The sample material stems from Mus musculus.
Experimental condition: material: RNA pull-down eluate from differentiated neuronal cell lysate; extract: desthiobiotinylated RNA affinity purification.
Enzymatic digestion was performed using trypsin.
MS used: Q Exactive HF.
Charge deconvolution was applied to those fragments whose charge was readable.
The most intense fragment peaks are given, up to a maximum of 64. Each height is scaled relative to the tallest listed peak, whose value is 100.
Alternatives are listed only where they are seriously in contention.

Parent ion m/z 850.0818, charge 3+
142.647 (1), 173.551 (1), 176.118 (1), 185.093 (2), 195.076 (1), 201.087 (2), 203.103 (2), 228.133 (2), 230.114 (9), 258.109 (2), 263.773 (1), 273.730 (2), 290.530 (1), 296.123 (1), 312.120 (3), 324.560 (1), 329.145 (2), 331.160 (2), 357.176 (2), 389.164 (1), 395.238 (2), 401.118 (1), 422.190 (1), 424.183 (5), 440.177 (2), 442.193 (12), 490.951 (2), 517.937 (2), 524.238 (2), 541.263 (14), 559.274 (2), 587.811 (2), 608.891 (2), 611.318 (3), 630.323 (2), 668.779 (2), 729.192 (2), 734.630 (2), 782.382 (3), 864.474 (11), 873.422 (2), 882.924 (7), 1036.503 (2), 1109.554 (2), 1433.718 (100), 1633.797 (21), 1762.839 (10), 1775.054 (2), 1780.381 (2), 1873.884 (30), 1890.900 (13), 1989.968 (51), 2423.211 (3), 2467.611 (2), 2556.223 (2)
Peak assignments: int. EA 201.087 | a2 203.103 | int. QV 228.133 | int. TQ 230.114 | int. QE 258.109 | int. QEA 329.145 | int. TTQ 331.160 | int. VQE 357.176 | b4-H2O 442.193 | b5-H2O 541.263 | b5 559.274 | y5 611.318 | y7 864.474 | y19-NH3++ 1036.503 | y13 1433.718 | y15 1633.797 | y16 1762.839 | y17-NH3 1873.884 | y17 1890.900 | y18 1989.968
Possible sequences: {"ETTQVVQEAEPESGAQPRPGYFK": 0.90}
Mods: none
Elemental formula: C111H170N30O39
Explained intensity: 80%
Cleavages seen: 7 of 22
Protein: Protein PRRC2C (Prrc2c, Q3TLH4)
Location: 616-638
Protein's organism: Mus musculus
Order not fixed by the main ion series: E1-V5, A9-E10, P11-Q16, P17-R18, P19-K23